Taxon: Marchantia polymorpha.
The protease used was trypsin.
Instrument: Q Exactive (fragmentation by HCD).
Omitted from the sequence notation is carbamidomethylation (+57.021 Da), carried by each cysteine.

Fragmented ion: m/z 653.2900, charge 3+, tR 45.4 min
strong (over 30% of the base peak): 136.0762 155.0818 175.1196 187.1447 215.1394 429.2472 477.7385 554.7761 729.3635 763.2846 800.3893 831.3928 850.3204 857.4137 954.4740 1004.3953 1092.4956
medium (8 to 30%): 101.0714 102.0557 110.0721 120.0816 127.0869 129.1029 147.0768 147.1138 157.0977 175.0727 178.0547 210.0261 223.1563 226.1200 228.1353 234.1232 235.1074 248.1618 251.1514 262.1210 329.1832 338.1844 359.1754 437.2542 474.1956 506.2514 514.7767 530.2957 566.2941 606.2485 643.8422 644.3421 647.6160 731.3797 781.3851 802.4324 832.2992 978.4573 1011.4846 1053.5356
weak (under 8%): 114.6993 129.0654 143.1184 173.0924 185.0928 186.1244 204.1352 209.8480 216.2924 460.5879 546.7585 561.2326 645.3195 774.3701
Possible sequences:
1) SSDDRSDSPGPGAYEVYR (99%)
Modifications: none | Calculated mass: 1956.8450 Da | Precursor error: +1.6 ppm | Intensity explained: 57% | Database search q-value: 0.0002 | From protein: Uncharacterized protein (AXG93_684s1270, A0A176W700) | Organism: Marchantia polymorpha | Precursor neutral mass: 1956.848 Da | Order not fixed by the main ion series: D3-R5, S6-D7
Ion assignments: internal-GA-CO = 101.0714, immonium E = 102.0557, internal-PG-CO = 127.0869, internal-GA = 129.0654, immonium Y = 136.0762, a2 = 147.0768, internal-PG = 155.0818, internal-SP-CO = 157.0977, b2 = 175.0727, y1 = 175.1196, internal-SP = 185.0928, internal-PGA = 226.1200, internal-AY = 235.1074, y2 = 338.1844, y3 = 437.2542, b9++ = 474.1956, y8++ = 477.7385, y9++ = 506.2514, y10++ = 554.7761, b5 = 561.2326, y4 = 566.2941, b13-H2O++ = 606.2485, parent-NH3+++ = 647.6160, y5 = 729.3635, b7 = 763.2846, y6 = 800.3893, b8-H2O = 832.2992, b8 = 850.3204, y7 = 857.4137, y8 = 954.4740, b10 = 1004.3953, y9 = 1011.4846